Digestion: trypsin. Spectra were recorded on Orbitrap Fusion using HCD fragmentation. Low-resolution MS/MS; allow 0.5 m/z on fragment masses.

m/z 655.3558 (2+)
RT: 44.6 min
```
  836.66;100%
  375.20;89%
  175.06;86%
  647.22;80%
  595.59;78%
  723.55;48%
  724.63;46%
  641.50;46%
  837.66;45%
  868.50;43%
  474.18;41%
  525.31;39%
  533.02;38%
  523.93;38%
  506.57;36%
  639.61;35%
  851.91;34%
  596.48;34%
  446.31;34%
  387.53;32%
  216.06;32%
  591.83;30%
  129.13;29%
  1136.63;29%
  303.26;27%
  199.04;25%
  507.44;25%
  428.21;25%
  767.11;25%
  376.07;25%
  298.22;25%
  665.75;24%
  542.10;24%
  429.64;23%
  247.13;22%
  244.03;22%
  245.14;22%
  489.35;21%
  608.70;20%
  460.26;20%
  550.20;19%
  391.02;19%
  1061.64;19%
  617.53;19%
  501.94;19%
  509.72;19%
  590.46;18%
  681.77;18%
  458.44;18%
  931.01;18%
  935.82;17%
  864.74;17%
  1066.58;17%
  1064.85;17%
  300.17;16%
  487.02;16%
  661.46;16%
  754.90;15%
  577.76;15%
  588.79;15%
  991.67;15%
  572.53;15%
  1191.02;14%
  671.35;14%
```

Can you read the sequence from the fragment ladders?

The precursor ion (m/z 655.3558, charge 2+) has a neutral mass of 1308.697 Da.

The y series is read from the C-terminus and starts from water plus a proton (19.018):
y1 175.06: +156.04 = R
y3 387.53: +212.47 = maybe D + P, or L/I + V; order not shown
y4 458.44: +70.91 = A
y5 595.59: +137.15 = H
y6 723.55: +127.96 = K/Q
y7 836.66: +113.11 = L/I
y8 935.82: +99.16 = V
From the last y ion to the intact peptide (MH+): 373.88 = an open gap

b-ion ladder, read starting at the N-terminus, from a single proton (1.007):
b2 247.13: +246.12 = maybe D + M, or F + V, or M(+15.99) + V; order not shown
b3 375.20: +128.07 = K/Q
b4 474.18: +98.98 = V

That gives [gap 246.12](K/Q)VL(K/Q)HA[gap 212.47]R; these steps do not settle the rest. Read L as L or I.

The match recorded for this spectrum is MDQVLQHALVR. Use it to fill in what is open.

MD weighs 246.067, for the gap of 246.12.
LV weighs 212.152, for the gap of 212.47.
Whole peptide: calculated 1308.697 Da, measured 1308.697.

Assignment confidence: 0.99
Annotation: y_7 (836.66), b_3 (375.20), y_1 (175.06), y_5 (595.59), y_6 (723.55), y_7 M+1 (837.66), b_4 (474.18), y_5 M+1 (596.48), a_4 (446.31), y_3 (387.53), b_3 M+1 (376.07), y_5++ (298.22), b_2 (247.13), y_4 (458.44), y_8 (935.82)